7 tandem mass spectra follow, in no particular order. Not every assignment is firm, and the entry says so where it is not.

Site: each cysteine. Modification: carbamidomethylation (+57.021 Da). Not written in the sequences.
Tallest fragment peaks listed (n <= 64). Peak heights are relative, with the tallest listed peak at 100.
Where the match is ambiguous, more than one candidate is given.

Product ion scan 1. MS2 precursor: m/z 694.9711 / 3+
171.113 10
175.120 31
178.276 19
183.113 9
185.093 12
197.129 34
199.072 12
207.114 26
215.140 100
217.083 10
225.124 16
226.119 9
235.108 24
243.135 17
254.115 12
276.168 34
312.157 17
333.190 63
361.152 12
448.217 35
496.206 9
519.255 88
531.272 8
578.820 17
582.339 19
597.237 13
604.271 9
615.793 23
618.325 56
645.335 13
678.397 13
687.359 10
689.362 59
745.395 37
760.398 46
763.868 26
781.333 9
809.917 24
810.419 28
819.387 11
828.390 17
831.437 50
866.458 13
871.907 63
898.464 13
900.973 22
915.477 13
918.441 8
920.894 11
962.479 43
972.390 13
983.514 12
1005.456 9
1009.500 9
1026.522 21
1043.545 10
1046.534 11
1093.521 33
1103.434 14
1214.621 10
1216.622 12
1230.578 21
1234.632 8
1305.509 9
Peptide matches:
1. ELSES[Phospho]QVHMMAAAVADGTR: 98%
Marked peaks:
internal AV 171.113
y1 175.120
internal SE-H2O 199.072
a2 215.140
internal SE 217.083
b2-H2O 225.124
b2 243.135
y2 276.168
b3-H2O 312.157
y3 333.190
y4 448.217
y5 519.255
y12^2 615.793
y6 618.325
y7 689.362
y8 760.398
y15-H3PO4^2 763.868
y16-H3PO4^2 828.390
y9 831.437
y17-H3PO4^2 871.907
y17^2 920.894
y10 962.479
b8-H2O 972.390
y11 1093.521
b9-H2O 1103.434
y12 1230.578
b11-H2O 1305.509

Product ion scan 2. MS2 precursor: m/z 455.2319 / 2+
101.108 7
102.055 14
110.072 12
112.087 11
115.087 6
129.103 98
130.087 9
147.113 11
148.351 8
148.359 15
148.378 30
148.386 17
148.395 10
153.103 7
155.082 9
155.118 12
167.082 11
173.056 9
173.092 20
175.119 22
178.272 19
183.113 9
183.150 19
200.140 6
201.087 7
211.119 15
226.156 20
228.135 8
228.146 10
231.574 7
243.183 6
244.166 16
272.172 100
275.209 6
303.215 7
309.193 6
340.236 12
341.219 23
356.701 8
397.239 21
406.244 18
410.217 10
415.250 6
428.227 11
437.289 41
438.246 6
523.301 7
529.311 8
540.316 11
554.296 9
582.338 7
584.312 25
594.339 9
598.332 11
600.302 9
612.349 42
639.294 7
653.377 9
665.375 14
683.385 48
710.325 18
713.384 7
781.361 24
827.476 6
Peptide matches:
1. KAALSS[Phospho]PR: 90%
2. KAALS[Phospho]SPR: 10%
Marked peaks (first sequence):
a1 101.108
imm(R-NH3) 112.087
y1 175.119
b2-NH3 183.113
b2 200.140
a3 243.183
y2 272.172
precursor-H3PO4^2 406.244
y4-H3PO4 428.227
b6-H3PO4 540.316
y6-H3PO4 612.349
y5 639.294
y7-H3PO4 683.385
y6 710.325
y7 781.361

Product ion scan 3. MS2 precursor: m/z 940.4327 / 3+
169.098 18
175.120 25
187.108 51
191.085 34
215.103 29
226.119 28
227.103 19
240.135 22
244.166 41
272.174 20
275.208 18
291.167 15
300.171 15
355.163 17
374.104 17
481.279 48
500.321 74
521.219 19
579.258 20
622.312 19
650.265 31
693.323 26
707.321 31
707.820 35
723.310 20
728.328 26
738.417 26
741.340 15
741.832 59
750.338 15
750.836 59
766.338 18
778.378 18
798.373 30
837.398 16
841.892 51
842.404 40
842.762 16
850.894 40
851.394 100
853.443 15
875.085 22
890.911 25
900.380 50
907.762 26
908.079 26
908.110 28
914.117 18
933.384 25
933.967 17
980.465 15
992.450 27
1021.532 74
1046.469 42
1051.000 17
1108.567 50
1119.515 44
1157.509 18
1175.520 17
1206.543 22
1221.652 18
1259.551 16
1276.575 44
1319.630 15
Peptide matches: unassigned

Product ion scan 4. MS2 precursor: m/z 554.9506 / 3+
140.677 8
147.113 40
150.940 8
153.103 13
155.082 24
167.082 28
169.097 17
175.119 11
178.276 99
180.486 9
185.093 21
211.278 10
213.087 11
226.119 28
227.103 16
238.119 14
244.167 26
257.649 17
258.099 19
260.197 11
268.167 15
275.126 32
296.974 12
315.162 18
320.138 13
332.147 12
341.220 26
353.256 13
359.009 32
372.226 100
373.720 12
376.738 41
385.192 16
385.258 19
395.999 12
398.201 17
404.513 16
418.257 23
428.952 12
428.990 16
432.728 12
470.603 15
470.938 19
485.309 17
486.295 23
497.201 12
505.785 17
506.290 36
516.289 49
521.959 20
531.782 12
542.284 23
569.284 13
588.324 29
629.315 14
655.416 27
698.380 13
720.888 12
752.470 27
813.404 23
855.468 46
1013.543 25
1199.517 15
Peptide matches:
1. HHGPISTT[Phospho]PGIIPQK: 60%
2. HHGPIST[Phospho]TPGIIPQK: 30%
3. HHGPIS[Phospho]TTPGIIPQK: 5%
Marked peaks (first sequence):
y1 147.113
internal GPI 268.167
b2 275.126
b6^2 315.162
b3 332.147
y3 372.226
y7^2 376.738
y8-H3PO4^2 418.257
y4 485.309
b5 542.284
b6 629.315
y6 655.416
y7 752.470
b8-H3PO4 813.404

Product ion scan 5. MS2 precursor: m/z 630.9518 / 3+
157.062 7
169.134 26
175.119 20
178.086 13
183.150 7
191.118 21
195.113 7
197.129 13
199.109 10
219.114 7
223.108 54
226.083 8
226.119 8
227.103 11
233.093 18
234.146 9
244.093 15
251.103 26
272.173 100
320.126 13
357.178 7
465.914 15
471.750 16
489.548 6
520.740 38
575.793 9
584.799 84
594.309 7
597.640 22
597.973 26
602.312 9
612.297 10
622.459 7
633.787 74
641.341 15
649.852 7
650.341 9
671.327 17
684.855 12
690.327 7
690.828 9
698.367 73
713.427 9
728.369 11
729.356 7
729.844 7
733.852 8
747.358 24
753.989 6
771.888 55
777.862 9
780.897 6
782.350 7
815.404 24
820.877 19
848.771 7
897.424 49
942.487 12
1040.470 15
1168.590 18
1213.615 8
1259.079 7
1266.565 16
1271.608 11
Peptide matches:
1. YSSSSIPEPFGSRGS[Phospho]PR: 90%
2. YSSSSIPEPFGS[Phospho]RGSPR: 10%
Marked peaks (first sequence):
y1 175.119
internal PE-CO 199.109
a2 223.108
internal PE 227.103
b2-H2O 233.093
b2 251.103
y2 272.173
b3-H2O 320.126
y9-H3PO4^2 471.750
y9^2 520.740
y11-H3PO4^2 584.799
internal PFGSRG 602.312
y11^2 633.787
y13-H3PO4^2 684.855
y12^2 690.327
y12^2 M+1 690.828
y7-H3PO4 698.367
y14-H3PO4^2 728.369
y13^2 733.852
y15-H3PO4^2 771.888
y16-H3PO4^2 815.404
y15^2 820.877
y9-H3PO4 942.487
y9 1040.470
y11-H3PO4 1168.590
y11 1266.565

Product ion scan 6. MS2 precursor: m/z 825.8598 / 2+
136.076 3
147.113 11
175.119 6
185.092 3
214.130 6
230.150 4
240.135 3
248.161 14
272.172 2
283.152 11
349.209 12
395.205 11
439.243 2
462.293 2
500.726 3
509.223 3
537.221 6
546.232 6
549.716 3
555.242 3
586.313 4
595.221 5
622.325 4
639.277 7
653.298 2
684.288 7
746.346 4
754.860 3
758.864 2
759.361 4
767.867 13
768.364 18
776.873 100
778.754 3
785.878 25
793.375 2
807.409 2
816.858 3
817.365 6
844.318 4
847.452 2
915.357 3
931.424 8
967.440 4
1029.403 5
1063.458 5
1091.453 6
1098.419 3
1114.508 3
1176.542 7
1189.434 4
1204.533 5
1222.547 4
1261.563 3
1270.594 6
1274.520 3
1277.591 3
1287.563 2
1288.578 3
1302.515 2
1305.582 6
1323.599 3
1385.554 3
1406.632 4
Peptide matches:
1. RGS[Phospho]GVFCANCLTTK: 99%
Marked peaks:
y1 147.113
b2 214.130
y2-H2O 230.150
y2 248.161
b3-H3PO4 283.152
y3 349.209
y7-H2O^2 395.205
b5-H3PO4 439.243
y4 462.293
a5 509.223
b5 537.221
b10-H3PO4^2 546.232
b6-H3PO4 586.313
b10^2 595.221
y5 622.325
b12-H3PO4^2 653.298
b6 684.288
b7-H3PO4 746.346
precursor-H3PO4^2 776.873
y7 807.409
precursor-H2O^2 816.858
precursor-H2O^2 M+1 817.365
b7 844.318
b8 915.357
b9-H3PO4 931.424
y8 967.440
b9 1029.403
b10-H3PO4 1091.453
y9 1114.508
b10 1189.434
b11-H3PO4 1204.533
y11 1270.594
a11 1274.520
b11 1302.515
b12-H3PO4 1305.582
b12-H2O 1385.554
b13-H3PO4 1406.632

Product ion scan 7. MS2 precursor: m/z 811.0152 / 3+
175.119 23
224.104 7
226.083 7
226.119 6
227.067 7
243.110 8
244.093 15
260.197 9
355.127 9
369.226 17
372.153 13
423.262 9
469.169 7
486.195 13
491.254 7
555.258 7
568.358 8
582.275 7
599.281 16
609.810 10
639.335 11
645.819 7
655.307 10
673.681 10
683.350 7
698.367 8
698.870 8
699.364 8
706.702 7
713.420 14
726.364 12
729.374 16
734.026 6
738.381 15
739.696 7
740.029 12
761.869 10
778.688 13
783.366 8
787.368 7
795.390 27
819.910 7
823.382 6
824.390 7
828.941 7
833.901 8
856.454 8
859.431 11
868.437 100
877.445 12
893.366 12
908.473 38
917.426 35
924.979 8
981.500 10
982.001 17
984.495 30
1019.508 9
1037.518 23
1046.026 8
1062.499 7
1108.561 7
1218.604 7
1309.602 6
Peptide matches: no reliable match

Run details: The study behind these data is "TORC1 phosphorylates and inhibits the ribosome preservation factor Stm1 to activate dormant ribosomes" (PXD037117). Organisms in this study: Saccharomyces cerevisiae and Homo sapiens. Which instrument? Orbitrap Fusion Lumos.